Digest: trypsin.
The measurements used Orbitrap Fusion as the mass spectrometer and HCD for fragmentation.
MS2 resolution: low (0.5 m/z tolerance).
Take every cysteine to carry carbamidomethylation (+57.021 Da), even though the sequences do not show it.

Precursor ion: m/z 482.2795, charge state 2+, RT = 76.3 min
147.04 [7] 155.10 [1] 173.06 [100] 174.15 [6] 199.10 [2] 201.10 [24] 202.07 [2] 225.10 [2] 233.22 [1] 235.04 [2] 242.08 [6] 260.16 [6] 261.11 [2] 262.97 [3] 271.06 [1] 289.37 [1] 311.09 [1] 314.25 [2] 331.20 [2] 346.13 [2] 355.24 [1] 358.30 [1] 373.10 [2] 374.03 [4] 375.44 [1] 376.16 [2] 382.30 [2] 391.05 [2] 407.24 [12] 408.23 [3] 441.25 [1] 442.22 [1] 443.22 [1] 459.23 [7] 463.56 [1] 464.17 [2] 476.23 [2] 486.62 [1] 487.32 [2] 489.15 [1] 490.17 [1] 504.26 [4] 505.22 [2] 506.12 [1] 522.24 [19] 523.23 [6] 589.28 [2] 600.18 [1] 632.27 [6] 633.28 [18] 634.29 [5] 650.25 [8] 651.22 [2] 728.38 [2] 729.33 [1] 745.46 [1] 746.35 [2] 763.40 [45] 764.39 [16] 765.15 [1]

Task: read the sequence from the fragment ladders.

Precursor m/z 482.2795, charge 2+, neutral mass 962.544 Da.

y series from the C-terminal end, starting value H2O + H+ (19.018):
y1 147.04: +128.02 = K/Q
y2 260.16: +113.12 = L/I
y3 407.24: +147.08 = F
y4 522.24: +115.00 = D
y5 650.25: +128.01 = K/Q
y6 763.40: +113.15 = L/I
What is left from the last y ion to MH+: 200.15 = tentatively A + E, or L/I + S, or T + V, order unknown

Together the steps give {200.15}L(K/Q)DFL(K/Q), with each open stretch written as its mass. L stands for leucine or isoleucine, which have the same mass.

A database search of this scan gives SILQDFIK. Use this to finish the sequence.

SI weighs 200.116, for the gap of 200.15.
Calculated mass 962.544 Da; observed 962.544 Da.

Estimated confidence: 0.99
Assigned peaks: 147.04 (y(1)+); 260.16 (y(2)+); 407.24 (y(3)+); 522.24 (y(4)+); 650.25 (y(5)+); 763.40 (y(6)+); 382.30 (y(6)++); 201.10 (b(2)+); 242.08 (y(2)-H2O+); 504.26 (y(4)-H2O+); 632.27 (y(5)-H2O+); 633.28 (y(5)-NH3+); 173.06 (a(2)+); 408.23 (y(3)+ iso1); 523.23 (y(4)+ iso1); 634.29 (y(5)-NH3+ iso1); 651.22 (y(5)+ iso1); 764.39 (y(6)+ iso1)